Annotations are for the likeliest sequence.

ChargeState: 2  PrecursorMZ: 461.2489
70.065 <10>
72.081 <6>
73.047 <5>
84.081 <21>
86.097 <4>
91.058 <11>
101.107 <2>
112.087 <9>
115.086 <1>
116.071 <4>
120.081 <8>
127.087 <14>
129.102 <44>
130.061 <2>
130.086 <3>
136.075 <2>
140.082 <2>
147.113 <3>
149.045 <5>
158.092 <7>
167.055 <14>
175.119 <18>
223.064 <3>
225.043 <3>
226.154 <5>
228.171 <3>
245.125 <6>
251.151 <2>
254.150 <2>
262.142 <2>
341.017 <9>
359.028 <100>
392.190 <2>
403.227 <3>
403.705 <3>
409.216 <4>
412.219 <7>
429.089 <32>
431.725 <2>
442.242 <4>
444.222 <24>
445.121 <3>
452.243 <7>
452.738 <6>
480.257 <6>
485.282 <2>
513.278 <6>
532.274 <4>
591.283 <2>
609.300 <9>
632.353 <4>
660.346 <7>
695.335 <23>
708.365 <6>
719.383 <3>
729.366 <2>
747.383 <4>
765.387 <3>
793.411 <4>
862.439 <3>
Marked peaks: 175.119 -> y1, 409.216 -> y3, 480.257 -> y4, 609.300 -> y5, 708.365 -> y6, 442.242 -> b3, 513.278 -> b4, 660.346 -> b5, 747.383 -> b6, 158.092 -> y1-17, 245.125 -> y2-17, 392.190 -> y3-17, 591.283 -> y5-18, 729.366 -> b6-18, 485.282 -> a4, 632.353 -> a5, 719.383 -> a6, 452.243 -> p-18(2+), 452.738 -> p-17(2+), 72.081 -> imm. V, 112.087 -> imm. R-17, 120.081 -> imm. F
Peptide: [Carbamidomethyl]-RVEAFSR 50%; else something unlisted 50%
Measured neutral mass: 920.483 Da

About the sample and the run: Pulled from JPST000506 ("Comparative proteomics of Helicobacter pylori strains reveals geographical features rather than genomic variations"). Experimental condition: organism: Helicobacter pylori. Cleaved with trypsin.